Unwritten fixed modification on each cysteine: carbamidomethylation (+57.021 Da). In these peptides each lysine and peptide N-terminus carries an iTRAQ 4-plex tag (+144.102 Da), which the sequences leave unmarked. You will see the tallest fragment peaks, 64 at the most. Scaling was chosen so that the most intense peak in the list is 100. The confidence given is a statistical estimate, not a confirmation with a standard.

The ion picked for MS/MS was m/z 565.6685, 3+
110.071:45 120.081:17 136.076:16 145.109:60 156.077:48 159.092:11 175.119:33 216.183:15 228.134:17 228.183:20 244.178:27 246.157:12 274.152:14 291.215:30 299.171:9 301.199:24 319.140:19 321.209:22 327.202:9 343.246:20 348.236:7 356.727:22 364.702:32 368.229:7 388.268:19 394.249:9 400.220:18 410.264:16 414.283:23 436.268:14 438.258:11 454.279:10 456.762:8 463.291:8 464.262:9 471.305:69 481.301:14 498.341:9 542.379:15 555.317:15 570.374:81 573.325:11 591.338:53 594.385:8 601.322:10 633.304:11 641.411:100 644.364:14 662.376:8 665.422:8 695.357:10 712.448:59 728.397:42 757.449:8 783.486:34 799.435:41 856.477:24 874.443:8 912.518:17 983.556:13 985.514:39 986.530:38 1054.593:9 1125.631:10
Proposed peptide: VVAGVAAALAHKYH 0.99
Calculated mass: 1693.9871 Da; Precursor error: -2.0 ppm; Explained intensity: 68%; Cleavages seen: 13 of 13; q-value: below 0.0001; Measured neutral mass: 1693.984 Da
Marked peaks: 110.071 is immonium H | 136.076 is immonium Y | 145.109 is cleaved tag | 156.077 is y(1)+ | 216.183 is a(1)+ | 228.134 is int VAG | 244.178 is b(1)+ | 299.171 is int AGVA | 319.140 is y(2)+ | 327.202 is int VAGV | 343.246 is b(2)+ | 364.702 is y(4)++ | 400.220 is y(5)++ | 410.264 is int HK | 414.283 is b(3)+ | 436.268 is int KY | 456.762 is y(6)++ | 471.305 is b(4)+ | 481.301 is int AHK | 542.379 is a(5)+ | 570.374 is b(5)+ | 573.325 is y(3)-H2O+ | 591.338 is y(3)+ | 594.385 is int LAHK | 641.411 is b(6)+ | 644.364 is int AHKY | 712.448 is b(7)+ | 728.397 is y(4)+ | 783.486 is b(8)+ | 799.435 is y(5)+ | 912.518 is y(6)+ | 983.556 is y(7)+ | 1054.593 is y(8)+ | 1125.631 is y(9)+

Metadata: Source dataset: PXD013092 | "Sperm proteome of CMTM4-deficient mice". Organism(s): Mus musculus. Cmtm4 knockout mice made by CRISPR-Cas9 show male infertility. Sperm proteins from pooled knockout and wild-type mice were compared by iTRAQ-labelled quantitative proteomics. Proteins were proteolysed with trypsin. The measurements were made on Q Exactive.